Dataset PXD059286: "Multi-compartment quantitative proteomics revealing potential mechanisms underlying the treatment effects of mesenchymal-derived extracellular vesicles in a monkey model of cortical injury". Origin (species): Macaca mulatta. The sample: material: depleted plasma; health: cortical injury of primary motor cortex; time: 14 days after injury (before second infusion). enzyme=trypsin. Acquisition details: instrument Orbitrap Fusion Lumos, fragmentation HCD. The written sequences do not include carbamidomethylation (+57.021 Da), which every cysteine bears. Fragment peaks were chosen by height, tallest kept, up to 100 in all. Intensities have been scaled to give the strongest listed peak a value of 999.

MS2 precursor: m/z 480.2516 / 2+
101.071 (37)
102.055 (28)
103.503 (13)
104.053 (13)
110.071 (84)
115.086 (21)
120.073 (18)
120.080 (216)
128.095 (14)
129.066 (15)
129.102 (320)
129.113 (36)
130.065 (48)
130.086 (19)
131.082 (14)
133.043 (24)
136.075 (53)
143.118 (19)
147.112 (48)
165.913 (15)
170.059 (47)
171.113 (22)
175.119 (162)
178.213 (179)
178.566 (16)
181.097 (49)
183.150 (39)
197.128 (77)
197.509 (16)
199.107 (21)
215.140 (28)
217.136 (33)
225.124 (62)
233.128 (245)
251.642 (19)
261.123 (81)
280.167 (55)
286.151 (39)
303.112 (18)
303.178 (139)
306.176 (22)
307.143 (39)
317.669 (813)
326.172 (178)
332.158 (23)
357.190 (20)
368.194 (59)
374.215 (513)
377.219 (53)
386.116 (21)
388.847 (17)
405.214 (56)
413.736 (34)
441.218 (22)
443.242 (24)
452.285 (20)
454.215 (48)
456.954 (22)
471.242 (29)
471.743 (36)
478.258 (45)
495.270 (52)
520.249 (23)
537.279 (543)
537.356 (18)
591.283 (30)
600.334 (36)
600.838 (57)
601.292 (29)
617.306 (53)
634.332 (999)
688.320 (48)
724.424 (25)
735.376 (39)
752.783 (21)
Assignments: 634.332 = y5, 317.669 = y5^2, 537.279 = y4, 374.215 = y3, 233.128 = internal PY-CO, 326.172 = b3, 175.119 = y1, 303.178 = y2, 261.123 = internal PY, 197.128 = a2, 225.124 = b2, 368.194 = y6^2, 405.214 = b4-H2O, 617.306 = y5-NH3, 136.075 = imm. Y, 181.097 = internal TP-H2O, 286.151 = y2-NH3, 735.376 = y6, 101.071 = imm. Q, 471.743 = prec-NH3^2, 129.113 = imm. R, 471.242 = prec-H2O^2, 215.140 = internal LT, 520.249 = y4-NH3, 332.158 = internal PYA, 171.113 = internal TP-CO, 199.107 = internal TP, 357.190 = y3-NH3
Peptide call: [Gln->pyro-Glu]-QLTPYAQR [firm, 99%]
Elemental formula: C43H66N12O13 | Calculated mass: 958.4872 Da | Intensity explained: 69% | Cleavages seen: 6 of 7 | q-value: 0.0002 | Precursor neutral mass: 958.489 Da | Residues whose order the peaks leave open: Q1-L2